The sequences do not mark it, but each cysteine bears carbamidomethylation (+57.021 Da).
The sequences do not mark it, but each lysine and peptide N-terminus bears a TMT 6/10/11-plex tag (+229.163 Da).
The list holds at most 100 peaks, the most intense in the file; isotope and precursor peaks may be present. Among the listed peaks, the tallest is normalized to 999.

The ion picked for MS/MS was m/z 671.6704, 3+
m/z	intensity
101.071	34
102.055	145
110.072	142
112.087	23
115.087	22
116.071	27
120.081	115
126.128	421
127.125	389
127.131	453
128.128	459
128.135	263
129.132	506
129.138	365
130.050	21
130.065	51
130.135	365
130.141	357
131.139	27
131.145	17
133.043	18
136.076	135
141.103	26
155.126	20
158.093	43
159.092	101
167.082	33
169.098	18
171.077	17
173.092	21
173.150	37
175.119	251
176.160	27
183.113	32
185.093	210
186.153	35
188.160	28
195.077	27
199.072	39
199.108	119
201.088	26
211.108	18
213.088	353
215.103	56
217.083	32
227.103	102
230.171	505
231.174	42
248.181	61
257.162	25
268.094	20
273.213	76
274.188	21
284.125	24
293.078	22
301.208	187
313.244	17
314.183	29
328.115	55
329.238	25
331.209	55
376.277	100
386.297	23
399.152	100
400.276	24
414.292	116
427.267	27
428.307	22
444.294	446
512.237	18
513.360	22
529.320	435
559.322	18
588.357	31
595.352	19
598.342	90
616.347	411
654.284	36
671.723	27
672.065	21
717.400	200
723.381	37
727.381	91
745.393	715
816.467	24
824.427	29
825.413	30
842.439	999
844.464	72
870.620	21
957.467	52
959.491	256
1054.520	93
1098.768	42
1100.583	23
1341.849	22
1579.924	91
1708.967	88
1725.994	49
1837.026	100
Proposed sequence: ALDSEVDPDPEGDLGVR
Confidence: 99%
Chemical formula: C82[13C]4H138N21[15N]O33; Theoretical neutral mass: 2011.9901 Da; Precursor mass error: -0.4 ppm; Intensity explained: 84%; Taxon: Homo sapiens; Observed mass: 2011.989 Da; Stretches of unproven order: P10-G12
Labelled peaks:
842.439 → y(8)
745.393 → b(5)
129.132 → reporter
230.171 → cleaved tag
128.128 → reporter
127.131 → reporter
444.294 → y(4)
529.320 → b(3)
126.128 → reporter
616.347 → b(4)
127.125 → reporter
129.138 → reporter
130.135 → reporter
130.141 → reporter
213.088 → internal-DP
128.135 → reporter
959.491 → b(7)
175.119 → y(1)
185.093 → internal-DP-28
717.400 → a(5)
301.208 → b(1)
102.055 → imm E
199.108 → internal-PE-28
414.292 → b(2)
227.103 → internal-PE
399.152 → internal-DPEG
1054.520 → y(10)
727.381 → b(5)-18
598.342 → b(4)-18
273.213 → a(1)
844.464 → b(6)
215.103 → internal-VD
331.209 → y(3)
328.115 → internal-DPD
957.467 → y(9)
158.093 → y(1)-17
231.174 → cleaved tag M+1
199.072 → internal-SE-18
217.083 → internal-SE
588.357 → a(4)
825.413 → y(8)-17
824.427 → y(8)-18
314.183 → y(3)-17
427.267 → y(4)-17
131.139 → reporter
257.162 → y(2)-17
816.467 → a(6)
284.125 → internal-PEG
386.297 → a(2)
112.087 → imm R-17
274.188 → y(2)
559.322 → y(5)
512.237 → internal-PEGDL
131.145 → reporter

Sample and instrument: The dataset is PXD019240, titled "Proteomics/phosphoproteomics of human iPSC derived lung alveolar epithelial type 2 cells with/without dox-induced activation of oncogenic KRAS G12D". In terms of species, the sample is from Homo sapiens. Sample conditions: strain: iPSC line with NKX2-1 GFP and SFTPC tdTomato reporters; material: iPSC-derived alveolar epithelial type 2 cells; genotype: doxycycline-inducible KRAS G12D in AAVS1; extract: whole proteome; tmt mix: doxycycline vs vehicle. Cleaved with trypsin. Note that the instrument was Q Exactive HF-X. Fragments with a clear isotope pattern were recalculated as singly charged ions.